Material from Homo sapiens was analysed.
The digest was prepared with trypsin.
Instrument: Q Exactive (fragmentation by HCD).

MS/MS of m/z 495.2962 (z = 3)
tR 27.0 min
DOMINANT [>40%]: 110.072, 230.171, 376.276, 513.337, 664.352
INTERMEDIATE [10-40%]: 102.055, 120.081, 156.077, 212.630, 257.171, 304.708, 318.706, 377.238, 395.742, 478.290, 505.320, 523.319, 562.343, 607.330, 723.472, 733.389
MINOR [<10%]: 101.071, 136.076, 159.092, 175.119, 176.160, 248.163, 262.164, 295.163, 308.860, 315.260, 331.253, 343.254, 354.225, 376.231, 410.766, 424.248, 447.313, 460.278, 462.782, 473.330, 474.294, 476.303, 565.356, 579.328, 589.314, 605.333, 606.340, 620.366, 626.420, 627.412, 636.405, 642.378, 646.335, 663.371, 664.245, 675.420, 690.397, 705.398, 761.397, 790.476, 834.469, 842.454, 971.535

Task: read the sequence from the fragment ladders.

With m/z 495.2962 and charge 3+, the precursor has a neutral mass of 1482.867 Da.

y series | from C-terminus | start H2O + H+ (19.018):
y1 376.276: +357.258 = K(+229.16)
y2 513.337: +137.061 = H
y3 626.420: +113.083 = L/I
y4 723.472: +97.052 = P
Mass difference, last y ion to MH+: 760.40 = unidentified residues

b series from the N-terminal end, starting value H+ (1.007):
b1 377.238: +376.231 = F with the terminal +229.16
b2 478.290: +101.052 = T
b3 607.330: +129.040 = E
b4 664.352: +57.022 = G
b5 761.397: +97.045 = P
b7 971.535: +210.138 = possibly L/I + P
Delta mass, final b ion to full peptide (MH+ minus water): 494.33 = possibly H + K(+229.16)

We match the spectrum to [TMT6plex]-FTEGPPLHK[TMT6plex], calculated mass 1482.860 Da. The steps do not tell L from I, so the letters chosen there are not shown by the ladders.

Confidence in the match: high
Interpreted peaks: y1 at 376.276, y2 at 513.337, y2++ at 257.171, y3 at 626.420, y4 at 723.472, y5++ at 410.766, b1 at 377.238, b2 at 478.290, b3 at 607.330, b4 at 664.352, b5 at 761.397, b7 at 971.535, b2-H2O at 460.278, b3-H2O at 589.314, b4-H2O at 646.335, immonium E at 102.055, immonium H at 110.072, immonium F at 120.081, intact tag at 230.171